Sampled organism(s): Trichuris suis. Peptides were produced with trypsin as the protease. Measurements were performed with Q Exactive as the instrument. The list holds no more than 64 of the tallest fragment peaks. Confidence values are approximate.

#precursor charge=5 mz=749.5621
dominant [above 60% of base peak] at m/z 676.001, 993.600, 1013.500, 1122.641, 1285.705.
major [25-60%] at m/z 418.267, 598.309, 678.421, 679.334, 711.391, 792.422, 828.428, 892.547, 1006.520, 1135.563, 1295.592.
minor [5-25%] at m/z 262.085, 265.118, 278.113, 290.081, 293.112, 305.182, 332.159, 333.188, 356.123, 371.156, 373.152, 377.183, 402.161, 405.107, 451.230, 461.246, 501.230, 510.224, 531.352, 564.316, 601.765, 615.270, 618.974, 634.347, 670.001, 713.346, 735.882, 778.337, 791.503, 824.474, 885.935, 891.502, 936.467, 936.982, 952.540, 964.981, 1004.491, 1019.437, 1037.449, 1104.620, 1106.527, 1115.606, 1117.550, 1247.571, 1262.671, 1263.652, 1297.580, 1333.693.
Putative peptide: SGEQVNYTTGPIVWGEPGTN(deam)GQHAFYQLIHQGTR (confidence 95%)
PTMs: deamidation on N20
Calculated mass: 3742.7764 Da
Error: -0.6 ppm
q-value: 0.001
Protein: Glucose-6-phosphate isomerase (M513_06373, A0A085M671)
Order taken from the database: S1-Q4, T8-G10, P11-I12, V13-W14, G15-E16, G21-Q22, G32-R34
Fragment matches: 333.188 = y3, 371.156 = int(PGTN(deam)), 373.152 = int(WGE), 377.183 = int(VNY), 402.161 = b4, 461.246 = y4, 501.230 = b5, 598.309 = y5, 615.270 = b6, 676.001 = y18+++, 711.391 = y6, 735.882 = y12++, 778.337 = b7, 824.474 = y7, 828.428 = y14++, 885.935 = y15++, 936.467 = y16++, 952.540 = y8, 964.981 = y17++, 1004.491 = y18-H2O++, 1013.500 = y18++, 1019.437 = b10-H2O, 1037.449 = b10, 1106.527 = y20++, 1115.606 = y9, 1247.571 = b12, 1262.671 = y10, 1333.693 = y11